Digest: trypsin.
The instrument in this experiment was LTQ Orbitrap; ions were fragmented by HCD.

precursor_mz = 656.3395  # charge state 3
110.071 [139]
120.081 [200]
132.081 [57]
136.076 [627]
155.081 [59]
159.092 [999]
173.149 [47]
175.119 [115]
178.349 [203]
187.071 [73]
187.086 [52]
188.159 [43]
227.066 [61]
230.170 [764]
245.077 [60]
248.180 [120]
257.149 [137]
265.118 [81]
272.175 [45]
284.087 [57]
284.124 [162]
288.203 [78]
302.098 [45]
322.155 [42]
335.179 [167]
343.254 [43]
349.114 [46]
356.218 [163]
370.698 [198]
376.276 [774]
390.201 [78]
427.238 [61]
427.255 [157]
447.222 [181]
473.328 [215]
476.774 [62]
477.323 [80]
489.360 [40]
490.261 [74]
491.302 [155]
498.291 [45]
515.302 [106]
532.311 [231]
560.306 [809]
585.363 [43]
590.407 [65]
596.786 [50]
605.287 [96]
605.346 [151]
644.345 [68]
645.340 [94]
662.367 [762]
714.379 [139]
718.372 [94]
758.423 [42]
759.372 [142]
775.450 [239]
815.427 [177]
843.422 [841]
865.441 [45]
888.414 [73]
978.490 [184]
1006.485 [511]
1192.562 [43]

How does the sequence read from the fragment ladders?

A neutral mass of 1965.997 Da follows from the precursor at m/z 656.3395 with charge 3+.

y series | from C-terminus | start H2O + H+ (19.018):
y1 376.276: +357.258 = K(+229.16)
y2 491.302: +115.026 = D
y3 605.346: +114.044 = N
y4 662.367: +57.021 = G
y5 775.450: +113.083 = L/I
The gap from the last y ion to the whole peptide (MH+) is 1191.55, which corresponds to a gap that this step does not resolve

b-ion ladder, read starting at the N-terminus, from a single proton (1.007):
b1 390.201: +389.194 = C(+57.02) with the terminal +229.16
b2 447.222: +57.021 = G
b3 560.306: +113.084 = L/I
b5 714.379: +154.073 = a gap that may be G + P (this step gives no order)
b6 843.422: +129.043 = E
b7 1006.485: +163.063 = Y
b8 1192.562: +186.077 = W

The steps fix (tmt)-C(cam)GL[154.073]EYWLGNDK(tmt), where a mass stands for residues that they leave open. I and L are not distinguished.

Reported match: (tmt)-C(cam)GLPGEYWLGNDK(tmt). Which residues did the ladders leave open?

The gap of 154.073 is PG, calculated 154.074.
Whole peptide: calculated 1966.002 Da, measured 1965.997.

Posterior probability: 99%
Interpreted peaks: 136.076 is Y immonium, 155.081 is int PG, 159.092 is W immonium, 187.071 is int GE, 230.170 is cleaved tag, 284.124 is int PGE, 376.276 is y(1), 390.201 is b(1), 447.222 is b(2), 491.302 is y(2), 532.311 is a(3), 560.306 is b(3), 605.346 is y(3), 645.340 is y(4)-NH3, 662.367 is y(4), 714.379 is b(5), 758.423 is y(5)-NH3, 775.450 is y(5), 815.427 is a(6), 843.422 is b(6), 978.490 is a(7), 1006.485 is b(7), 1192.562 is b(8)